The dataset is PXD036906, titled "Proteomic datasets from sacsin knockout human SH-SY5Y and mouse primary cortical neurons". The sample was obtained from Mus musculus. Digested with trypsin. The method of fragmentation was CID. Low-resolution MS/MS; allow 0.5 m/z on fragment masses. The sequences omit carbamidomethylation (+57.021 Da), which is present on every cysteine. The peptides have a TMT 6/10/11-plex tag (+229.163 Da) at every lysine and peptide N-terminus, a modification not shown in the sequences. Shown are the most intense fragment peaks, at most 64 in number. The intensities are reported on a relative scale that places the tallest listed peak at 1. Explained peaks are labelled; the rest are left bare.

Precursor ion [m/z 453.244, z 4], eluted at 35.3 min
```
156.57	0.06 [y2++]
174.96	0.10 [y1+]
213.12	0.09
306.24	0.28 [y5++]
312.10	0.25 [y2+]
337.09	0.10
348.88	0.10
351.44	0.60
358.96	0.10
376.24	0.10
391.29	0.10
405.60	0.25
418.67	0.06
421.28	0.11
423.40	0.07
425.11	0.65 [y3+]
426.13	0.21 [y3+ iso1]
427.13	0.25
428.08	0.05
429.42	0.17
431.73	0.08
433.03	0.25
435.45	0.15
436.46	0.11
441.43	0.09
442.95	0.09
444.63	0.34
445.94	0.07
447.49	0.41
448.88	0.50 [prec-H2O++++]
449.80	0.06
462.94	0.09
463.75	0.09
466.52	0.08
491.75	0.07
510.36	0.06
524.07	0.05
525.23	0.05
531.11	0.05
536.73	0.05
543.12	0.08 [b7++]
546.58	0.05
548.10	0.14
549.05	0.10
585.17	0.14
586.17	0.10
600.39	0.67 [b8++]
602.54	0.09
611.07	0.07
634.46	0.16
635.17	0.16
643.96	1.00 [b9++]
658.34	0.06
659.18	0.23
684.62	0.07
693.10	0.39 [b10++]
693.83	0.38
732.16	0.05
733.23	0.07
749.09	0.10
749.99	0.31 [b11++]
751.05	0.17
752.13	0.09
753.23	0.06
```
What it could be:
1. SAERPQWDSVLHR (0.99)
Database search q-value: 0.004
From protein: Phosphatidylinositol-3,5-bisphosphate 3-phosphatase MTMR3 (Mtmr3, Q8K296)
Observed mass: 1808.947 Da
Order not shown by the fragments: S1-W7